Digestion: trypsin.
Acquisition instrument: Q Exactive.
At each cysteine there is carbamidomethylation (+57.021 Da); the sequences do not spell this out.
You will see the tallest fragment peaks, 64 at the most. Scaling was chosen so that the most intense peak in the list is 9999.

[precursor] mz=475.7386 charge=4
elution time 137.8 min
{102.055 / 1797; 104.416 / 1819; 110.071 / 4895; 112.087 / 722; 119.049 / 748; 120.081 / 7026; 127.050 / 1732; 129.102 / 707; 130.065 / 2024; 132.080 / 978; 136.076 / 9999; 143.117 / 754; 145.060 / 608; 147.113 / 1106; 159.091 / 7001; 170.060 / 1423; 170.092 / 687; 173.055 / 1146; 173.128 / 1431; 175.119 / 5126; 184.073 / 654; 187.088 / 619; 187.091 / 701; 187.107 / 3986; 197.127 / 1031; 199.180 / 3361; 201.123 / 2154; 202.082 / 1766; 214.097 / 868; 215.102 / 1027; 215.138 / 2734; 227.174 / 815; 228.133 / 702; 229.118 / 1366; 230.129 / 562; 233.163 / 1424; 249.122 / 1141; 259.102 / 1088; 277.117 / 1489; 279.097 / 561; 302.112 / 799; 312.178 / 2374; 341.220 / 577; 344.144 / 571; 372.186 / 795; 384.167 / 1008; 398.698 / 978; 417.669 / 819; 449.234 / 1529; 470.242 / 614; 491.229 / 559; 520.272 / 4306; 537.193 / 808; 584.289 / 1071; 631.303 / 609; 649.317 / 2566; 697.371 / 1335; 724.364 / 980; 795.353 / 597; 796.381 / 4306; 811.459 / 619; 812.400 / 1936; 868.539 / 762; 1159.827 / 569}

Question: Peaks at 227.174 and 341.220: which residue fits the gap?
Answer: Subtraction gives 114.046, which matches the residue mass of asparagine (N) (114.043).

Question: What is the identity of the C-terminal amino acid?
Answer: R, arginine.

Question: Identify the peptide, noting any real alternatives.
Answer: ILNSGYDVEIFEAHHR
Reliability: 0.99

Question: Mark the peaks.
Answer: 102.055 is immonium E; 110.071 is immonium H; 112.087 is immonium R-17; 120.081 is immonium F; 127.050 is SG-18 internal; 136.076 is immonium Y; 145.060 is SG internal; 175.119 is y1; 184.073 is NS-18 internal; 187.107 is DV-28 internal; 199.180 is a2; 201.123 is VE-28 internal; 202.082 is NS internal; 215.102 is DV internal; 227.174 is b2; 228.133 is LN internal; 229.118 is VE internal; 249.122 is FE-28 internal; 259.102 is NSG internal; 277.117 is FE internal; 279.097 is YD internal; 312.178 is y2; 341.220 is b3; 344.144 is DVE internal; 372.186 is LNSG internal; 398.698 is y6^2+; 449.234 is y3; 520.272 is y4; 631.303 is b6-17; 649.317 is y5; 796.381 is y6

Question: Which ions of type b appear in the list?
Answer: b2 and b3.